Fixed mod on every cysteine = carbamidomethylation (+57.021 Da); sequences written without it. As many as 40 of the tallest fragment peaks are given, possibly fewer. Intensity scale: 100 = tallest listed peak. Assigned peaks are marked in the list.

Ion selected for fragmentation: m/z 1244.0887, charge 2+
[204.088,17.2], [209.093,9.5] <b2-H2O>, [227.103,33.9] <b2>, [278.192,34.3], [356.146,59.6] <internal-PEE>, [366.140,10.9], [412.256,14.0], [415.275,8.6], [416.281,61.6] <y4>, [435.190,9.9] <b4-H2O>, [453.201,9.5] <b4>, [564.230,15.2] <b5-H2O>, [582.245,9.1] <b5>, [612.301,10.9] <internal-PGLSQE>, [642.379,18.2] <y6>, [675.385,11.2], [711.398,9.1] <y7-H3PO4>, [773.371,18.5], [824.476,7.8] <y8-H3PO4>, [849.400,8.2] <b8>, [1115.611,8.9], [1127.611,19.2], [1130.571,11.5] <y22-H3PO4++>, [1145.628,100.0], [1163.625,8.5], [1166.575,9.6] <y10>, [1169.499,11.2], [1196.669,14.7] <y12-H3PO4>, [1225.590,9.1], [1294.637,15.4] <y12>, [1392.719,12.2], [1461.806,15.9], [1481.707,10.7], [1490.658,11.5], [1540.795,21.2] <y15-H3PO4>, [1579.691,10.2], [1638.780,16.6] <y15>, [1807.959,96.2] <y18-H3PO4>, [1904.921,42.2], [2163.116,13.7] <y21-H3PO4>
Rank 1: EPPEEPGLSQEGAMLLS[+79.9663]PEPPAK[+4.0251]
Conf.: confident, 99%
PTMs: phosphorylation on S17 and a SILAC label on K23
Elemental formula: C105H164[2H]4N25O40PS
Calculated monoisotopic mass: 2486.1590 Da
Error: +1.6 ppm
Cleavages seen: 8 of 22
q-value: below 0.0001
From protein: Histone-lysine N-methyltransferase SETD1B (SETD1B, Q9UPS6)
Residues: 1267-1289
Taxon: Homo sapiens

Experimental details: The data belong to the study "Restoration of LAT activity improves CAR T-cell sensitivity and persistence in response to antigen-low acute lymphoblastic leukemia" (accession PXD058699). Organism: Homo sapiens. The proteins underwent trypsin digestion. The instrument was Q Exactive HF-X. The peak lists were processed by MaxQuant, which moves fragments of known charge to their 1+ m/z.